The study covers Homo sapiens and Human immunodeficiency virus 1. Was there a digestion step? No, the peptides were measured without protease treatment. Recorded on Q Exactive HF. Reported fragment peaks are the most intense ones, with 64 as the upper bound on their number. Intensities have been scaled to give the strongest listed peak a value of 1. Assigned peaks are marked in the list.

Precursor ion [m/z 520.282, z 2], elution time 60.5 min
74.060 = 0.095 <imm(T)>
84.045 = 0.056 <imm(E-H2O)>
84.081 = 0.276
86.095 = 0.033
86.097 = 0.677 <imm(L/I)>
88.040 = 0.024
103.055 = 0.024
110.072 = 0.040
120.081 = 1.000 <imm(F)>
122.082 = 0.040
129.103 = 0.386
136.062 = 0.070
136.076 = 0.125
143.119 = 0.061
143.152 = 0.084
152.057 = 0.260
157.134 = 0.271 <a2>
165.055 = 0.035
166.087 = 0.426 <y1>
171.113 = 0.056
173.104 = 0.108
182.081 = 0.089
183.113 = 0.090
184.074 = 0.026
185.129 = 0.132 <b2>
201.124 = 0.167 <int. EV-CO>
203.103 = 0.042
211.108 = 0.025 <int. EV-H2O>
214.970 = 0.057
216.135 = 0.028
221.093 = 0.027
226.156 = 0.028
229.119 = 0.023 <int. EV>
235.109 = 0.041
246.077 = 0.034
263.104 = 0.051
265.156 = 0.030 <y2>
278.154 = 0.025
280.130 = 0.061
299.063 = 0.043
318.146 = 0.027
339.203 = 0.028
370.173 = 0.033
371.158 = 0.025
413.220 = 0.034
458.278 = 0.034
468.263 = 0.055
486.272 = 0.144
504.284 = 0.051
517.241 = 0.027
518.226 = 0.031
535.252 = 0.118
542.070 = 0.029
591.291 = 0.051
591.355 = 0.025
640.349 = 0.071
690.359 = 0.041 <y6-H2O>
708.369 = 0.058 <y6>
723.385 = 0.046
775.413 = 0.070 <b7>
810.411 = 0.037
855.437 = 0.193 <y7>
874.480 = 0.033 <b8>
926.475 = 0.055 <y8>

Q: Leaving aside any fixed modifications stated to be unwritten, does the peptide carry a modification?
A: None to report.

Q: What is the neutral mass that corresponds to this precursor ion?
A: The expression (m/z − 1.00728) × 2 evaluates to 1038.549 Da.

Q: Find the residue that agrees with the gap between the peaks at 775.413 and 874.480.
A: Difference 99.067, in line with valine (V) (residue mass 99.068).

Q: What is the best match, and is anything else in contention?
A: LAFTRGEVF
ID confidence: 0.98